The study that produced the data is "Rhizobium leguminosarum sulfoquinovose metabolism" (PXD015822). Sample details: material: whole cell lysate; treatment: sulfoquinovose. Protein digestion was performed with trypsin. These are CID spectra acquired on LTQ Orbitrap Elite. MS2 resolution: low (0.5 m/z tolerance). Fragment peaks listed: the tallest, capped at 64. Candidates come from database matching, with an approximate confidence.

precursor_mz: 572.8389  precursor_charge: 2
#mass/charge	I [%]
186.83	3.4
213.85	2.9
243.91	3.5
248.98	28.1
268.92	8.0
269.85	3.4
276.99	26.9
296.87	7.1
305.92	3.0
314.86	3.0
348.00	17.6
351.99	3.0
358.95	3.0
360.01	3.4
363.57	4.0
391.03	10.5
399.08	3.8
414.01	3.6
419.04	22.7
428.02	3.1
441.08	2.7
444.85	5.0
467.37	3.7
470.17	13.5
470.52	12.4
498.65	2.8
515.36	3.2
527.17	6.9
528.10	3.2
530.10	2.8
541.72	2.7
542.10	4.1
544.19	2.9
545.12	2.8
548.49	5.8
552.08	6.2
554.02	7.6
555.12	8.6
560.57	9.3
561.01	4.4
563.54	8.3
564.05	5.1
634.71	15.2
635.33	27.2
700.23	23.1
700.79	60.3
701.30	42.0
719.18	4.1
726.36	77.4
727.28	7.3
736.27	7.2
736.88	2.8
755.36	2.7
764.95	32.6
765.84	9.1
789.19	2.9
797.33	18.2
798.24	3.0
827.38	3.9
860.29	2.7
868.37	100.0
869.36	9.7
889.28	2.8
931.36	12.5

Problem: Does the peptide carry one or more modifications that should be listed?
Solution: The answer is no.

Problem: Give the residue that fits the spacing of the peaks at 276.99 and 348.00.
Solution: Measured gap 71.01 versus residue mass 71.04: a match to alanine (A).

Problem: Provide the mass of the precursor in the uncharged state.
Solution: From (m/z − 1.00728) × 2 we get 1143.663 Da.

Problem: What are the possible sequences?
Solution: YIAAPVEIIR [fairly high, 95%]

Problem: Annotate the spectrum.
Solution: y4 = 530.10, y6 = 726.36, y7 = 797.33, y7++ = 399.08, y8 = 868.37, b2 = 276.99, b3 = 348.00, b4 = 419.04, a2 = 248.98, a4 = 391.03, precursor-H2O++ = 563.54, y6 13C = 727.28, y7 13C = 798.24, y8 13C = 869.36

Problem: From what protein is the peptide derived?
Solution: CmpA/NrtA family ABC transporter substrate-binding protein (A4A59_008390, A0ACD5F971, Rhizobium leguminosarum), residues 290 to 299; it is shared, with other genes numbering 21.

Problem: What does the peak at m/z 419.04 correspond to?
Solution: The m/z 419.04 peak is b4, meaning the first 4 residues (YIAA), charge 1+.